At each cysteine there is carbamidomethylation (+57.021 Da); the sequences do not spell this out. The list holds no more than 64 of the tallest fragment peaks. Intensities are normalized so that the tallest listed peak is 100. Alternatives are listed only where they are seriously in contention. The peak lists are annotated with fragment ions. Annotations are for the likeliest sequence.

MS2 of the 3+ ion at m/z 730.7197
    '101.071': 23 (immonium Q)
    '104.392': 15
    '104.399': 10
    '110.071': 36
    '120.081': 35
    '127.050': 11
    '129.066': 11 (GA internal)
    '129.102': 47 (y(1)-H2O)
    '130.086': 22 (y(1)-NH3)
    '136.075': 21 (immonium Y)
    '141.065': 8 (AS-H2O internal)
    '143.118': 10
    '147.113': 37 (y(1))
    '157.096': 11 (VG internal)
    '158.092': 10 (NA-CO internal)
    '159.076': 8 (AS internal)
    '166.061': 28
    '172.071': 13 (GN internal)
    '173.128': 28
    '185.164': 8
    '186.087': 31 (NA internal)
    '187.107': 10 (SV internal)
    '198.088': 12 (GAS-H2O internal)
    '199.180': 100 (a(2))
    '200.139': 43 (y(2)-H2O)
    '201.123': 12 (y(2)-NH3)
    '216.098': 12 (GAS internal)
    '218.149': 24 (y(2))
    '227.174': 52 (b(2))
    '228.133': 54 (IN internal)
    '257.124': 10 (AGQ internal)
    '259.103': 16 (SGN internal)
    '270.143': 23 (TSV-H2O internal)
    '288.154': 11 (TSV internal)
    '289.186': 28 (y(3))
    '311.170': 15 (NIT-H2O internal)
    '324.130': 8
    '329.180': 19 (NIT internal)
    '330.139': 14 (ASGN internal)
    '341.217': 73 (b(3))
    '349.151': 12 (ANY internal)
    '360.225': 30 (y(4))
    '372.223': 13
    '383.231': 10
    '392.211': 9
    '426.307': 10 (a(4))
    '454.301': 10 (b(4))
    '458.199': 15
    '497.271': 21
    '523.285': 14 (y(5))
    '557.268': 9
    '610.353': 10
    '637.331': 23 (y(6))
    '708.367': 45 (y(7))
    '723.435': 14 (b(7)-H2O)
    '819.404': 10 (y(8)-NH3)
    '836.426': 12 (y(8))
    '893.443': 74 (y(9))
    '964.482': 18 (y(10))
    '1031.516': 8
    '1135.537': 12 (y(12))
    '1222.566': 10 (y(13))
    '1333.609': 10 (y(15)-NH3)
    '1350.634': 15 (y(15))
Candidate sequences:
#1 IINITSVVGASGNAGQANYAAAK - confident
PTMs: none
Calculated monoisotopic mass: 2189.1440 Da
Precursor error: -3.1 ppm
Share of listed intensity explained: 79%
Bonds covered: 16 of 22
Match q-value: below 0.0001
Protein match: 3-oxoacyl-[acyl-carrier-protein] reductase (fabG, A0ABR4RIQ6)
Neutral mass: 2189.137 Da
Residues whose order the peaks leave open: T5-V8, G9-A10, G12-N13

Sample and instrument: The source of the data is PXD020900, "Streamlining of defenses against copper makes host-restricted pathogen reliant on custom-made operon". The analysed material came from Bordetella bronchiseptica. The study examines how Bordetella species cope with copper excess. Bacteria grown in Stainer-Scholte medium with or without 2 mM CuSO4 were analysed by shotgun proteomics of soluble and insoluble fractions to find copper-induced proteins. Sample details: material: cells; medium: Stainer-Scholte medium. Protease for the digest: trypsin. The instrument was Q Exactive.